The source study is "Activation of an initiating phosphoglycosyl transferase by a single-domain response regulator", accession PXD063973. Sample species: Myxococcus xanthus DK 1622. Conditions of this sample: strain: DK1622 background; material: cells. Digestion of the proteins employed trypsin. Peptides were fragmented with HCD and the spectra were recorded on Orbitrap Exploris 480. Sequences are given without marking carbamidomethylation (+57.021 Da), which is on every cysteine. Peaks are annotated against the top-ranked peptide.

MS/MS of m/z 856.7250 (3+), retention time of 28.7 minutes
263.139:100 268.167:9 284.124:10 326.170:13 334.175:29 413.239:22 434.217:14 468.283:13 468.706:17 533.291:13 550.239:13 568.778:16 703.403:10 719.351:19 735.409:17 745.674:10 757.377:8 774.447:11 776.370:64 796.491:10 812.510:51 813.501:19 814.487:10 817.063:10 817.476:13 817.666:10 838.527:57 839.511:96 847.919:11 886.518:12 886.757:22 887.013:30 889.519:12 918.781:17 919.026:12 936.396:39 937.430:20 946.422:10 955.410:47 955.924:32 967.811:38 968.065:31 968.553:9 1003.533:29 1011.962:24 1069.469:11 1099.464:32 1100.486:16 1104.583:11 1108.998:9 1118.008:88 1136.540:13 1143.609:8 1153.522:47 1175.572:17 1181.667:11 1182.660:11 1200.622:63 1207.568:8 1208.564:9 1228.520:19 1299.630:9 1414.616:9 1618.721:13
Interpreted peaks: {"434.22": "y3 +CVR", "533.29": "y4 +V", "719.35": "y6 +GE", "776.37": "y7 +G", "936.40": "y8 +C", "468.71": "y8^2", "1099.46": "y9 +Y", "550.24": "y9^2", "1228.52": "y10 +E", "1414.62": "y12 +SV", "1618.72": "y14 +GF", "955.41": "y17^2 +PGH", "1011.96": "y18^2 +L", "1069.47": "y19^2 +D", "1118.01": "y20^2 +P", "745.67": "y20^3", "1153.52": "y21^2 +A", "263.14": "b2 +VY", "334.18": "b3 +A", "946.42": "y17-18^2", "1109.00": "y20-18^2", "1136.54": "b11-18", "568.78": "b11-18^2", "268.17": "internal LPG", "284.12": "internal APD", "326.17": "internal PDL"}
Suggested sequence: VYAPDLPGHGFSVEYCGGEVCVR
Confidence in the match: very high, 99%
Close rivals: none close
Mods: only the fixed ones
Molecular formula: C113H166N30O35S2
Calculated monoisotopic mass: 2567.1573 Da
Error: -1.6 ppm
Backbone bonds with an ion: 14 of 22
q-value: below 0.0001
Protein match: Hydrolase, alpha/beta fold family (MXAN_5745, Q1D0E1)
Precursor neutral mass: 2567.153 Da
Residues whose order the peaks leave open: V1-Y2, P7-H9, G10-F11, S12-V13, G18-E19, C21-R23